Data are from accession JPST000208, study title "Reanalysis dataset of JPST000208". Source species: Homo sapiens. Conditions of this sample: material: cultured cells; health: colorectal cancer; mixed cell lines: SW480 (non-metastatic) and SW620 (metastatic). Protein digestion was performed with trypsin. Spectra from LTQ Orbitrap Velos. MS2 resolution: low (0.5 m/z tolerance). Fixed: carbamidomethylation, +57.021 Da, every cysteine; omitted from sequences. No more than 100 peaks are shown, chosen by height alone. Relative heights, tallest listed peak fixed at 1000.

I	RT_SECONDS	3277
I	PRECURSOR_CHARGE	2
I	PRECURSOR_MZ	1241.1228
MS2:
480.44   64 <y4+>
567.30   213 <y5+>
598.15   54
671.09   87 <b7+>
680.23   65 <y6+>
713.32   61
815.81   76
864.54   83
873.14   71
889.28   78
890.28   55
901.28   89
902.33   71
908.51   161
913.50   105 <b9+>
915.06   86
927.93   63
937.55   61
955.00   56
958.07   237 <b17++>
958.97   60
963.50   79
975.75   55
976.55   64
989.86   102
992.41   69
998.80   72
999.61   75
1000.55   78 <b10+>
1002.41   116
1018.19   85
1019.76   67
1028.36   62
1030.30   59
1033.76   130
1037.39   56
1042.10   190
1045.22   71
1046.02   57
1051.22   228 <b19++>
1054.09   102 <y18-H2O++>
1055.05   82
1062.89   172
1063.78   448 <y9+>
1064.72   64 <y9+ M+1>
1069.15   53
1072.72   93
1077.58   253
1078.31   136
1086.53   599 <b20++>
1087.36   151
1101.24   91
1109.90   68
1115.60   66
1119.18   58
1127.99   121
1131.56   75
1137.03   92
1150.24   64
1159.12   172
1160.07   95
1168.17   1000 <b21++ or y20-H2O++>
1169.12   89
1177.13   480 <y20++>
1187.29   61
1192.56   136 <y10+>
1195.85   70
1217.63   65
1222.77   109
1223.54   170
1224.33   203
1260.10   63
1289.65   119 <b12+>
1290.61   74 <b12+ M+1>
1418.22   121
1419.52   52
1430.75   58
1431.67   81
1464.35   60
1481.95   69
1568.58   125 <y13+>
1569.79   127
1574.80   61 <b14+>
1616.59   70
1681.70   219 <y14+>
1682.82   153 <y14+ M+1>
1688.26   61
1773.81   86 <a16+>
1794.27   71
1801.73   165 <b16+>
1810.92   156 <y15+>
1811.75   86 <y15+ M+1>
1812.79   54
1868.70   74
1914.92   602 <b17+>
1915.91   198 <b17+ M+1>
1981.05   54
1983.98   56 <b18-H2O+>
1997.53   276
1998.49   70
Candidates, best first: {"GAVEKGEELSCEERNLLSVAYK": "99%"}
PTMs: only the fixed ones
Theoretical neutral mass: 2480.2217 Da
Precursor error: +3.8 ppm
Share of listed intensity explained: 48%
Cleavages seen: 13 of 21
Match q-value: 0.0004
Source protein: 14-3-3 protein sigma (SFN, P31947)
Residues: 28-49
Stretches of unproven order: G1-A2, V3-E7, C11-E12, N15-L16, Y21-K22